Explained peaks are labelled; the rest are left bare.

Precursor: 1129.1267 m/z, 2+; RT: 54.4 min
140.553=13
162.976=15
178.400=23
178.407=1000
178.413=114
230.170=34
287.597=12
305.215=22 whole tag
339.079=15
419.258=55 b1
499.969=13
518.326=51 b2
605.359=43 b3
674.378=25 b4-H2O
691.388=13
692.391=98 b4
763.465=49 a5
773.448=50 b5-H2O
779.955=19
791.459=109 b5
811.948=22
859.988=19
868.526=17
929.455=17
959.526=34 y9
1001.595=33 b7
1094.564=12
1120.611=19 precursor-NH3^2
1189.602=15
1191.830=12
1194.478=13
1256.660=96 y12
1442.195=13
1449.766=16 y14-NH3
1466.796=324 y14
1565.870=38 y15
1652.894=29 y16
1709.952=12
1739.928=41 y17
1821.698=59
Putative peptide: [+304.2071]-NVSSVPLPAENVTITAGQR
Confidence: 90%
Modifications: a TMTpro tag on the N-terminus; Backbone bonds with an ion: 7 of 18; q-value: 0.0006; Protein match: Ubiquitin-associated protein 2-like (UBAP2L, Q14157); Protein positions: 263-281; Precursor neutral mass: 2256.239 Da; Residues whose order the peaks leave open: P6-L7, P8-E10, N11-R19

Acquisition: The sample was taken from Homo sapiens. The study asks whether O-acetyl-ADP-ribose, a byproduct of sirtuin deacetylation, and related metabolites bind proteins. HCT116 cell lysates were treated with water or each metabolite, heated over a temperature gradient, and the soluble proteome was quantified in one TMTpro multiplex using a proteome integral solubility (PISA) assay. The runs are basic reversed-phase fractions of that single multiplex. Recorded for this sample: strain: HCT116; material: cell lysate; extract: soluble fraction after 48-58 °C heat gradient; multiplexed treatments: water control, O-acetyl-ADP-ribose, ADP-ribose, nicotinamide, NAD, AMP (1 mM each). Proteins were proteolysed with trypsin. Measured on Orbitrap Fusion Lumos (HCD).